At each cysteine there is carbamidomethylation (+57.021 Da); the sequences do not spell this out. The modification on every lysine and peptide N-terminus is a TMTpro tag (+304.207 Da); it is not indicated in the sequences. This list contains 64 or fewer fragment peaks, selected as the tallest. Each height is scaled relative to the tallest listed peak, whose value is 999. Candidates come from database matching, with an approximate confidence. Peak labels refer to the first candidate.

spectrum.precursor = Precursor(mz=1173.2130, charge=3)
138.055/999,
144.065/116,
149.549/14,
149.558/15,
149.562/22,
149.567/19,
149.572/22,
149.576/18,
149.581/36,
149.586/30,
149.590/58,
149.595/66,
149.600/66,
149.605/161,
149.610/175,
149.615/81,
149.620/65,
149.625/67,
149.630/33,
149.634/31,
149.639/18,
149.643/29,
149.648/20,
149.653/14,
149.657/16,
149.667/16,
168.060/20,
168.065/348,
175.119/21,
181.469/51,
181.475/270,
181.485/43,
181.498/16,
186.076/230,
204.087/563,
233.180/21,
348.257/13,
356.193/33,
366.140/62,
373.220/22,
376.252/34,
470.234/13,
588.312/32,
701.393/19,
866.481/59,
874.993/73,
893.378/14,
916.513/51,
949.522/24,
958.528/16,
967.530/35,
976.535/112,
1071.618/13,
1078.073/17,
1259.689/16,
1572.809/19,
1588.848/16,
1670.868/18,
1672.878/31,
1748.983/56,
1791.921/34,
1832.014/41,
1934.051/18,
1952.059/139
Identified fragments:
- ox HexNAc fragment, 138.055
- ox HexNAc fragment, 144.065
- ox HexNAc-2H2O, 168.065
- y1, 175.119
- ox HexNAc-H2O, 186.076
- ox HexNAc, 204.087
- a1, 348.257
- y3-NH3, 356.193
- ox HexHexNAc, 366.140
- y3, 373.220
- b1, 376.252
- y4-NH3, 470.234
- y5, 588.312
- y6, 701.393
- Y0 2+, 874.993
- b7, 949.522
- Y1 2+, 976.535
- y10, 1071.618
- Y2 2+, 1078.073
- y12, 1259.689
- Y0, 1748.983
- Y1, 1952.059
Peptide matches:
#1 ANSTGTLVITNPTR carrying about 1769 Da of N-glycan of unsettled composition (confidence 0.90)
Precursor neutral mass: 3516.617 Da

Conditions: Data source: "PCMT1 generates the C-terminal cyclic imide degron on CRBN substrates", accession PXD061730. Species in the dataset: Homo sapiens and Mus musculus. The sample: run type: fraction series; material: hippocampus; tmt channels: wild type and Crbn knockout mice (4 each); fraction: 7. Protease for the digest: trypsin. Spectra were recorded on Orbitrap Eclipse using HCD fragmentation.